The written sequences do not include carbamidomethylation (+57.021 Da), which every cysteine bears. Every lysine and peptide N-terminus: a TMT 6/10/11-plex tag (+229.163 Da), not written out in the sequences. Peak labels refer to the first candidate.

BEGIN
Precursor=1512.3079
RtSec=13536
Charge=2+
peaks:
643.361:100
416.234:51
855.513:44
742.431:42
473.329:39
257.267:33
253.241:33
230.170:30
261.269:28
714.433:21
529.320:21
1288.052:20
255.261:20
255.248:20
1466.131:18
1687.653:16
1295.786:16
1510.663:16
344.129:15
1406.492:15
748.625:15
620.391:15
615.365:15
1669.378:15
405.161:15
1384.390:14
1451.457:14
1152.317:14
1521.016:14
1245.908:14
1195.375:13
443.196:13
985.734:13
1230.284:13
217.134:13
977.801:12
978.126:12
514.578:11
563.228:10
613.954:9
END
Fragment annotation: intact tag (230.170), int. PMD (344.129), int. PFC (405.161), b2 (416.234), int. PMDV (443.196), y2 (473.329), b3 (529.320), a4 (615.365), y3 (620.391), b4 (643.361), a5 (714.433), b5 (742.431), b6 (855.513)
Best match: ADLNVLPFCSQFIPMDVINFPK
Estimated probability: 90%
Not ruled out: n/a
Mods: only the fixed ones
Chemical formula: C135[13C]8H221N29[15N]2O36S2
Calculated monoisotopic mass: 3022.6066 Da
Bonds covered: 7 of 21
Taxon: Mytilus galloprovincialis
Precursor neutral mass: 3022.601 Da
Order not shown by the fragments: A1-D2, P7-N19, P21-K22

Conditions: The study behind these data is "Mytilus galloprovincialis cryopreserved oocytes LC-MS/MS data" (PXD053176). The sample was sourced from Mytilus galloprovincialis. Protein extraction, acetone precipitation, TCEP reduction, iodoacetamide alkylation, trypsin digestion, TMT10plex labelling, multiplexing and pre-fractionation into 8 fractions; LC-ESI-MS/MS on an LTQ Orbitrap Elite. Experimental condition: material: oocytes; multiplexed conditions: seawater control, DMSO 1.5 M, ethylene glycol 1.5 M, each cryoprotectant with flash freezing or monitored slow freezing; fraction: 8. The proteins were cleaved with trypsin. The spectra were recorded on LTQ Orbitrap Elite.